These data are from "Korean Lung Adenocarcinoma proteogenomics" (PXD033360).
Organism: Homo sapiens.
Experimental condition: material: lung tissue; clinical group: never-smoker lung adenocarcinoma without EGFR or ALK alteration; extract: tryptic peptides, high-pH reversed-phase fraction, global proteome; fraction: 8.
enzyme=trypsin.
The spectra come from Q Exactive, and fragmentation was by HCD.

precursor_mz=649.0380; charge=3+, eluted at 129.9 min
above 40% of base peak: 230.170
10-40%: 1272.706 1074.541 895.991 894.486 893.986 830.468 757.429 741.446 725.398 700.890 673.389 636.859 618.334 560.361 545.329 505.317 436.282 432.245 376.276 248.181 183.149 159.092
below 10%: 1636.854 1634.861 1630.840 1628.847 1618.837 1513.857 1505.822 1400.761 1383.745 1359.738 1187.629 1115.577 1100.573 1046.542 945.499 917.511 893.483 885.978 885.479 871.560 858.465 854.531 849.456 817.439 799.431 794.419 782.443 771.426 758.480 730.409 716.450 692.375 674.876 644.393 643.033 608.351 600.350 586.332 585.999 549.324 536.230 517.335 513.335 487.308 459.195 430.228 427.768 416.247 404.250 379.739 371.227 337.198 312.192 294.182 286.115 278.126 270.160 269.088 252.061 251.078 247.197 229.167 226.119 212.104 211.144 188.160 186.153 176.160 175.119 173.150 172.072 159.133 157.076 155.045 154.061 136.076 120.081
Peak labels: y1 = 376.28, y2 = 505.32, y4 = 758.48, y4(2+) = 379.74, y5 = 871.56, y5(2+) = 436.28, y8(2+) = 608.35, y9 = 1272.71, y9(2+) = 636.86, y10 = 1400.76, y10(2+) = 700.89, y11 = 1513.86, y11(2+) = 757.43, b1 = 432.25, b2 = 545.33, b3 = 673.39, b4 = 730.41, b5 = 817.44, b6 = 945.50, b7 = 1074.54, b8 = 1187.63, y2-18 = 487.31, y3-17 = 644.39, y4-17 = 741.45, y4-17(2+) = 371.23, y5-17 = 854.53, y5-17(2+) = 427.77, y10-17 = 1383.75, y10-17(2+) = 692.38, b5-18 = 799.43, a1 = 404.25, a2 = 517.34, a7 = 1046.54, p-18(3+) = 643.03, int(LP-28) = 183.15, int(LP) = 211.14, W immonium = 159.09, intact tag = 230.17
Leading candidate: (+229.16)-W(+15.99)LQGSQELPREK(+229.16) (0.90)
Mods: a TMT 6/10/11-plex tag on the N-terminus, oxidation on W1 and a TMT 6/10/11-plex tag on K12
Chemical formula: C81[13C]8H143N21[15N]2O25
Intensity explained: 54%
Bond coverage: 10 of 11
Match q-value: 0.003